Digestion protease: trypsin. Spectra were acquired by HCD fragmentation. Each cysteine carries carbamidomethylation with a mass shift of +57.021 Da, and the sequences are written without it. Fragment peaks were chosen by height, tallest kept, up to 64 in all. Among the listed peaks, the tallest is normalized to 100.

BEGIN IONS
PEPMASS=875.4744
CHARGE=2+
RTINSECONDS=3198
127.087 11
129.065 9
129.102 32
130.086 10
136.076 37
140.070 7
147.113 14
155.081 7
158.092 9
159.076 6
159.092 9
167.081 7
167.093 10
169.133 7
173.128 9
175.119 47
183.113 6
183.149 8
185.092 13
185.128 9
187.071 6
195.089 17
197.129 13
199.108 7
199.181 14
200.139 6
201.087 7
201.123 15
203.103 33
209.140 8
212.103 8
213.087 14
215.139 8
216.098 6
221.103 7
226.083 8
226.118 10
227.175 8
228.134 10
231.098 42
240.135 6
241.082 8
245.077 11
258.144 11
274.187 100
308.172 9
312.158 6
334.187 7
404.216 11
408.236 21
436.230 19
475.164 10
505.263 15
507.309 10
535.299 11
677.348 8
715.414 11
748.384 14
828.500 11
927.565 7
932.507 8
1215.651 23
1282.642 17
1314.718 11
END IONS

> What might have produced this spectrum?
1. GAIGHVCQVIGAVVDVR - high

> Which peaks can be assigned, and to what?
274.187 -> y2; 175.119 -> y1; 1215.651 -> y11; 408.236 -> a5; 436.230 -> b5; 715.414 -> y7; 828.500 -> y8; 1314.718 -> y12; 535.299 -> b6; 228.134 -> GAV internal; 308.172 -> IGH internal; 129.065 -> b2; 158.092 -> y1-NH3; 927.565 -> y9
Probably co-isolated: TEEDLTEAIATATGAEK [z=2] - 147.113 -> y1; 231.098 -> b2; 404.216 -> y4; 475.164 -> b4; 505.263 -> y5; 677.348 -> y7; 748.384 -> y8; 932.507 -> y10